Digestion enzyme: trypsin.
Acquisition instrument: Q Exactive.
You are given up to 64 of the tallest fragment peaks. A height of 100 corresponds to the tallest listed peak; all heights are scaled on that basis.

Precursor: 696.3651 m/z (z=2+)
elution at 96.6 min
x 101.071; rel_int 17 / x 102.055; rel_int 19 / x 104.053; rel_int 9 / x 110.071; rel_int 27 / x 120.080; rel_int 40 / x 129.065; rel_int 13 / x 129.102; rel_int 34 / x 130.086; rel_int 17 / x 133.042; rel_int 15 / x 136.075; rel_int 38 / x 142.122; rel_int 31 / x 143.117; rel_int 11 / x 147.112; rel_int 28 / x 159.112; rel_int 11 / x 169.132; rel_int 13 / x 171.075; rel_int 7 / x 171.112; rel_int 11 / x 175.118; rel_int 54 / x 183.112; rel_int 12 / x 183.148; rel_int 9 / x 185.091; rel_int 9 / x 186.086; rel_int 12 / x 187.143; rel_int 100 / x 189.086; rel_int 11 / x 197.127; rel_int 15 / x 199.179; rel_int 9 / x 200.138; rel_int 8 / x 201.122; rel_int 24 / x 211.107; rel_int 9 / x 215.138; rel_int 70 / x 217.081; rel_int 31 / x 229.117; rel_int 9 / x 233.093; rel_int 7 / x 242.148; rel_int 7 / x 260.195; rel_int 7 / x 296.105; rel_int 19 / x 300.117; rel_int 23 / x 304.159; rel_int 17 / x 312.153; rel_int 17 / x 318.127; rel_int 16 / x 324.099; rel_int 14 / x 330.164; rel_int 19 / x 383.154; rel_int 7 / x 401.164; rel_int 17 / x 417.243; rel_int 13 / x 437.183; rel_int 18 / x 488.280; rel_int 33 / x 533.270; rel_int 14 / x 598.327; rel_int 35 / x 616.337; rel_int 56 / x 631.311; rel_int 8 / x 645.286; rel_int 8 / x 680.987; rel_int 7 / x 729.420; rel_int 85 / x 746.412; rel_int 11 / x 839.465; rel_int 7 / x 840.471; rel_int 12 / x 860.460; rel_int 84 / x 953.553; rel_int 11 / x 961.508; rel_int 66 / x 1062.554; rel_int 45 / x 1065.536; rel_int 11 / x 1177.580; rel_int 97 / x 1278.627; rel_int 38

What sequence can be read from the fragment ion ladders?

The neutral mass of the precursor (m/z 696.3651, 2+) is 1390.716 Da.

The y series goes from the C-terminus, and its starting value is water plus a proton (19.018):
y1 175.118: +156.100 = R
y2 304.159: +129.041 = E
y3 417.243: +113.084 = L/I
y4 488.280: +71.037 = A
y5 616.337: +128.057 = Q
y6 729.420: +113.083 = L/I
y7 860.460: +131.040 = M
y8 961.508: +101.048 = T
y9 1062.554: +101.046 = T
y10 1177.580: +115.026 = D
y11 1278.627: +101.047 = T
Delta mass, final y ion to intact peptide (MH+): 113.10 = L/I

Take a proton (1.007) as the start and read the b series from the N-terminus:
b2 215.138: +214.131 = perhaps L/I + T (order unknown)
b3 330.164: +115.026 = D

Result: ITDTTMLQAIER, 1390.713 Da (calculated). Note that the steps do not separate L from I.

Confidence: firm
Peak identities: Imm-Q (101.071) | Imm-E (102.055) | Imm-M (104.053) | y1 (175.118) | a2 (187.143) | int TD-CO (189.086) | b2-H2O (197.127) | b2 (215.138) | int TD (217.081) | int TM (233.093) | int LQ (242.148) | int TDT-H2O (300.117) | y2 (304.159) | b3-H2O (312.153) | int TDT (318.127) | b3 (330.164) | y3 (417.243) | y4 (488.280) | y5-H2O (598.327) | y5 (616.337) | b6-H2O (645.286) | y6 (729.420) | y7 (860.460) | y8 (961.508) | y9 (1062.554) | y10 (1177.580) | y11 (1278.627)